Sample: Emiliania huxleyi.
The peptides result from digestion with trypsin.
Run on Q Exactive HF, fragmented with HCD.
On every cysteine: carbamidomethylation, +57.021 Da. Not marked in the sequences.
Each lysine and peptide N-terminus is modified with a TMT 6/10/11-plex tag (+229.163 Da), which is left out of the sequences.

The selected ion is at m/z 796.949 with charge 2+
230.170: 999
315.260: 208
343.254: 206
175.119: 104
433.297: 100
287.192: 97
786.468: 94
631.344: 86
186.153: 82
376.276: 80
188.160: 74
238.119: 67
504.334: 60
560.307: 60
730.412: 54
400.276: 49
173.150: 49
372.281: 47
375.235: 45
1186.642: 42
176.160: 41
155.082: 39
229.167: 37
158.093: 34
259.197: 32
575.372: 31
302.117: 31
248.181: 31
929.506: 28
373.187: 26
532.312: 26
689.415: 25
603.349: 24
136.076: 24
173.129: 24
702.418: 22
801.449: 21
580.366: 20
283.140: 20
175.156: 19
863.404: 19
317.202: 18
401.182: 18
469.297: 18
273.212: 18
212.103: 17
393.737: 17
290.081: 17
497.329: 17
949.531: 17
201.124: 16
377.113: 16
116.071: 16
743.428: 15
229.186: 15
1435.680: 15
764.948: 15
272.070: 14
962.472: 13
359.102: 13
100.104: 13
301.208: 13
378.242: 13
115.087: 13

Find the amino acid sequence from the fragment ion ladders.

Since the precursor at m/z 796.949 has charge 2+, its neutral mass is 1591.883 Da.

Reading from the C-terminal end, the y series starts at water plus a proton (19.018):
y1 376.276: +357.258 = K(+229.16)
y2 433.297: +57.021 = G
y3 504.334: +71.037 = A
y4 575.372: +71.038 = A
y5 689.415: +114.043 = N
y6 786.468: +97.053 = P
y7 949.531: +163.063 = Y
Mass difference, last y ion to MH+: 643.36 = a stretch that the mass alone does not identify

b fragments, read from the N-terminus, starting with one proton (1.007):
b1 343.254: +342.247 = L/I with the terminal +229.16
b3 497.329: +154.075 = possibly G + P (order not shown)

b 497.329 plus y 949.531 differs from the neutral mass plus two protons by 147.04 = M(+15.99)

These singly charged ions give only part of the sequence: L{154.075}M[Oxidation]YPNAAGK. Mass does not tell L from I, so L stands for either.

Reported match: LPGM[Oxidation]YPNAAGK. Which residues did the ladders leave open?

154.075 Da is PG, whose residues add up to 154.074.
Whole peptide: calculated 1591.880 Da, measured 1591.883.

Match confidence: 98%
Explained peaks: 136.076 is Y immonium, 230.170 is cleaved tag, 283.140 is internal PNA, 302.117 is internal PGM[Oxidation], 315.260 is a1, 343.254 is b1, 376.276 is y1, 393.737 is y6^2, 433.297 is y2, 497.329 is b3, 504.334 is y3, 575.372 is y4, 580.366 is b4-64, 689.415 is y5, 743.428 is b5-64, 764.948 is prec-64^2, 786.468 is y6, 949.531 is y7, 1186.642 is y10-64
Probable second peptide in the scan: GLCAVAQCESLR (2+, m/z 796.91): 175.119 is y1, 375.235 is y3, 400.276 is b2, 560.307 is b3, 631.344 is b4, 730.412 is b5, 801.449 is b6, 863.404 is y7, 929.506 is b7, 962.472 is y8